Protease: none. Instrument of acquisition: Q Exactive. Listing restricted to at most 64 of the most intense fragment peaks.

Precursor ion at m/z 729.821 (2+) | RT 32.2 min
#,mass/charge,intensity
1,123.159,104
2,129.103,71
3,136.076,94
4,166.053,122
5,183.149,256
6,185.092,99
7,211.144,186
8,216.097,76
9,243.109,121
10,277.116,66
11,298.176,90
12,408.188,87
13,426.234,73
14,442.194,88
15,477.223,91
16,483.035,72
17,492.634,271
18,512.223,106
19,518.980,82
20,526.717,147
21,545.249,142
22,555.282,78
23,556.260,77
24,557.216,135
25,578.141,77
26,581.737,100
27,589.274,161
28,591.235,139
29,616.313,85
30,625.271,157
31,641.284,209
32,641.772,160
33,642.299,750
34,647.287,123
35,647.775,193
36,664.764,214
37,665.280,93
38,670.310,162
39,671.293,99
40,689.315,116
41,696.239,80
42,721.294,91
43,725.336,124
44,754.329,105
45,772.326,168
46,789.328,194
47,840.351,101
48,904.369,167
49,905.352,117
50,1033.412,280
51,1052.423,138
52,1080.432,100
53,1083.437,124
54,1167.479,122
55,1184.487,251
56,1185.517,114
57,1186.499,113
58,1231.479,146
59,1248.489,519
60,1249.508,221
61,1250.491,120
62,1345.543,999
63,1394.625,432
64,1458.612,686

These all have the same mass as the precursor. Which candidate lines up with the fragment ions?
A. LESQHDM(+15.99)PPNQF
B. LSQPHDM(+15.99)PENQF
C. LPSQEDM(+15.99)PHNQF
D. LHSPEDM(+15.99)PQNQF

Best fit: C

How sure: near certain
Ions assigned: 1345.543 y11; 642.299 y5; 1248.489 y10; 1033.412 y8; 183.149 a2; 664.764 y11-NH3²⁺; 789.328 y6; 211.144 b2; 904.369 y7; 670.310 b6; 625.271 y5-NH3; 1231.479 y10-NH3; 545.249 y4; 725.336 y6-CH4SO; 647.287 b11²⁺; 243.109 int(NQ); 185.092 int(PS); 721.294 precursor-NH3²⁺; 477.223 int(PHNQ); 298.176 b3; 442.194 int(PSQE); 408.188 y3; 555.282 b5; 216.097 int(SQ); 426.234 b4; 277.116 y2-NH3